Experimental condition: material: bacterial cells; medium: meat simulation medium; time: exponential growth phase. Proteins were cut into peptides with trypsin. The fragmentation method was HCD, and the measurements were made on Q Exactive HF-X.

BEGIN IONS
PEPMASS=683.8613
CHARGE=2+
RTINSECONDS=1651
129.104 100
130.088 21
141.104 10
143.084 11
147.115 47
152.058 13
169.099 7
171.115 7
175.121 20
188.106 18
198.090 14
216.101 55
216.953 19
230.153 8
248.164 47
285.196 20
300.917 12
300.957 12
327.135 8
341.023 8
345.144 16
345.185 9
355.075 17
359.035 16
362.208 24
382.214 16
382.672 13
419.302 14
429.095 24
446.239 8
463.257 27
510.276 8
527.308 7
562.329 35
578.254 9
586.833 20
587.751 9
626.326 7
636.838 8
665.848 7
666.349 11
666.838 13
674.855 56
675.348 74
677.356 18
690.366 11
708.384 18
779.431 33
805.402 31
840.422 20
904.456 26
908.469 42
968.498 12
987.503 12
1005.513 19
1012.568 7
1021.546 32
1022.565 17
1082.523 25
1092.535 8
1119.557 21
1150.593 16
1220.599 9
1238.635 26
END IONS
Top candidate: KGVNQYDVTNTK (confident, 99%)
Modifications: none; Formula: C58H95N17O21; Monoisotopic mass: 1365.6888 Da; Mass error: +14.0 ppm; Share of listed intensity explained: 60%; Cleavages seen: 8 of 11; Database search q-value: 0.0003; Measured neutral mass: 1365.708 Da; Residues whose order the peaks leave open: K1-V3, N4-Q5
Peak labels: 147.115 y1 | 248.164 y2 | 362.208 y3 | 463.257 y4 | 562.329 y5 | 677.356 y6 | 840.422 y7 | 1082.523 y9 | 285.196 b3 | 690.366 b6 | 805.402 b7 | 904.456 b8 | 1005.513 b9 | 1119.557 b10 | 1220.599 b11 | 129.104 y1-H2O | 130.088 y1-NH3 | 230.153 y2-H2O | 345.185 y3-NH3 | 169.099 b2-NH3 | 382.214 b4-NH3 | 510.276 b5-NH3 | 987.503 b9-H2O | 674.855 precursor-H2O²⁺ | 675.348 precursor-NH3²⁺ | 188.106 internal-TN-CO | 198.090 internal-TN-H2O | 216.101 internal-TN